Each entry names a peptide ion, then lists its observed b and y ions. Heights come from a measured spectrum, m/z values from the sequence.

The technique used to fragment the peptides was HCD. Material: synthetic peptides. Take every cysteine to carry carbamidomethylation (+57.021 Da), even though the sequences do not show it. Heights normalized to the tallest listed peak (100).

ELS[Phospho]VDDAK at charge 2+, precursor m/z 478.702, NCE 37
147.113 58 y1
218.150 100 y2
243.134 4 b2
333.177 29 y3
448.204 90 y4
547.272 13 y5
714.271 2 y6

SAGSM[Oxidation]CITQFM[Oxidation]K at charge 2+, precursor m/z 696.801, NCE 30
147.113 28 y1
159.076 31 b2
216.098 16 b3
294.148 39 y2
303.130 13 b4
441.217 52 y3
450.165 4 b5
545.740 26 y8^2
569.275 30 y4
589.256 12 y9^2
610.196 6 b6
617.767 17 y10^2
653.285 13 y11^2
670.323 100 y5
723.280 6 b7
783.407 36 y6
824.328 2 b8
943.438 70 y7
952.386 3 b9
1090.473 20 y8
1099.455 2 b10
1177.505 8 y9
1234.526 14 y10

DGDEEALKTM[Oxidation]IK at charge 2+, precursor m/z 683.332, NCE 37
147.113 38 y1
173.056 62 b2
260.197 21 y2
288.083 100 b3
375.233 2 y6^2
407.232 19 y3
410.752 7 y7^2
417.125 21 b4
475.273 5 y8^2
508.280 48 y4
539.794 7 y9^2
546.168 12 b5
597.308 4 y10^2
617.205 17 b6
625.818 5 y11^2
636.375 34 y5
730.289 5 b7
749.459 23 y6
820.496 26 y7
949.539 11 y8
959.432 6 b9
1078.581 3 y9
1106.467 2 b10

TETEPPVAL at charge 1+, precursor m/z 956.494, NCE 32
231.098 5 b2
332.145 2 b3
399.260 9 y4
496.313 100 y5
754.362 4 b7
825.399 3 b8

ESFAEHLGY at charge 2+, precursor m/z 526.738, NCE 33
182.081 49 y1
217.082 17 b2
239.103 25 y2
345.166 3 y6^2
352.187 9 y3
364.150 1 b3
418.701 16 y7^2
435.187 1 b4
462.217 2 y8^2
489.246 50 y4
618.288 47 y5
689.325 100 y6
701.289 4 b6
814.373 1 b7
836.394 33 y7
871.394 2 b8
923.426 9 y8

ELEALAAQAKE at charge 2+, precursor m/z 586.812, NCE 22
148.060 24 y1
243.134 28 b2
276.155 18 y2
347.193 18 y3
365.708 3 y7^2
372.177 14 b3
401.227 2 y8^2
443.214 16 b4
465.748 8 y9^2
475.251 20 y4
513.285 9 b10^2
522.290 3 y10^2
546.288 50 y5
556.298 17 b5
617.325 100 y6
627.335 11 b6
698.372 6 b7
730.409 42 y7
801.446 36 y8
826.430 4 b8
897.468 10 b9
930.489 35 y9
1025.563 5 b10
1043.573 1 y10

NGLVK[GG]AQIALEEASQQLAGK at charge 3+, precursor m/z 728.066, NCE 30
147.113 10 y1
172.072 33 b2
204.134 51 y2
275.171 48 y3
285.156 100 b3
366.206 3 y7^2
384.224 32 b4
388.255 27 y4
401.725 2 y8^2
413.233 10 b7^2
469.775 9 b8^2
505.293 14 b9^2
516.314 18 y5
530.767 3 y10^2
561.835 5 b10^2
587.309 5 y11^2
626.362 50 b5
644.373 21 y6
690.878 6 b12^2
697.399 14 b6
731.405 75 y7
769.912 3 b14^2
802.442 69 y8
825.458 30 b7
897.971 8 b16^2
899.987 16 y16^2
931.484 71 y9
938.542 22 b8
949.521 19 y17^2
1009.579 33 b9
1060.527 72 y10
1122.663 10 b10
1173.611 41 y11
1244.648 26 y12
1251.706 4 b11
1357.732 6 y13

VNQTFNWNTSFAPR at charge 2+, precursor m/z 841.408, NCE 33
175.119 12 y1
214.119 32 b2
272.172 68 y2
342.177 25 b3
343.209 45 y3
443.225 12 b4
490.277 17 y4
577.309 38 y5
590.293 4 b5
678.357 40 y6
704.336 2 b6
792.400 92 y7
890.416 4 b7
978.479 77 y8
1092.522 100 y9
1239.591 80 y10
1340.638 56 y11
1468.697 11 y12

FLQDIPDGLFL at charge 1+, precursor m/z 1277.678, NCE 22
504.245 9 b4
617.329 14 b5
661.356 100 y6
714.382 1 b6
774.440 4 y7
829.409 1 b7
886.430 6 b8
889.467 2 y8
999.515 19 b9
1017.525 3 y9
1146.583 12 b10

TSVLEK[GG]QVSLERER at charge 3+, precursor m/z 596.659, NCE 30
175.119 3 y1
189.087 12 b2
288.155 4 b3
395.214 2 y6^2
401.239 1 b4
444.749 2 y7^2
460.263 1 y3
508.778 6 y8^2
629.847 21 y9^2
694.368 52 y10^2
742.907 2 b12^2
750.910 100 y11^2
800.444 54 y12^2
843.960 18 y13^2